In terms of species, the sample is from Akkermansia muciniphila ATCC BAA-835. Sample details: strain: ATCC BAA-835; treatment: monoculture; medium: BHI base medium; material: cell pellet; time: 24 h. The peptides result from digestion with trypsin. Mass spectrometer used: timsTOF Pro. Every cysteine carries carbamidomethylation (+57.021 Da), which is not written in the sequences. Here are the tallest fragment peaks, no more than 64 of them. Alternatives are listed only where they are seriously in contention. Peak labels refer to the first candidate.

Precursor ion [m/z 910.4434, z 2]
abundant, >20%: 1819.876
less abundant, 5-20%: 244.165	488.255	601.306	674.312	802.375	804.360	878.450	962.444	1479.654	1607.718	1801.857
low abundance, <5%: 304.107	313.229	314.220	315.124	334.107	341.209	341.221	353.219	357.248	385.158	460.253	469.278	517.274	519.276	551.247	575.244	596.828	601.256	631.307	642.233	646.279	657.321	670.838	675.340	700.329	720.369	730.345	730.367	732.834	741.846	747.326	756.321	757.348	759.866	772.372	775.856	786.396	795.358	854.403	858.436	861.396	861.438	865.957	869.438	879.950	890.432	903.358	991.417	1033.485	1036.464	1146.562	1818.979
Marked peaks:
- 244.17: y2
- 357.25: y3
- 730.37: y6
- 861.40: y7
- 962.44: y8
- 1033.49: y9
- 1146.56: y10
- 1479.65: y13
- 775.86: y14++
- 1607.72: y15
- 804.36: y15++
- 341.22: b4
- 488.26: b5
- 674.31: b7
- 858.44: b9
- 795.36: y15-H2O++
- 460.25: a5
- 1819.88: precursor
- 334.11: internal-M[Oxidation]GE
Proposed peptide: LVGAM[Oxidation]GELATMEEDLPK [99%]
Formula: C77H130N18O28S2; Calculated monoisotopic mass: 1818.8743 Da; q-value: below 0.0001; Protein match: Corrinoid adenosyltransferase (Amuc_0913, B2UQL0); Protein positions: 64-80; Precursor neutral mass: 1818.872 Da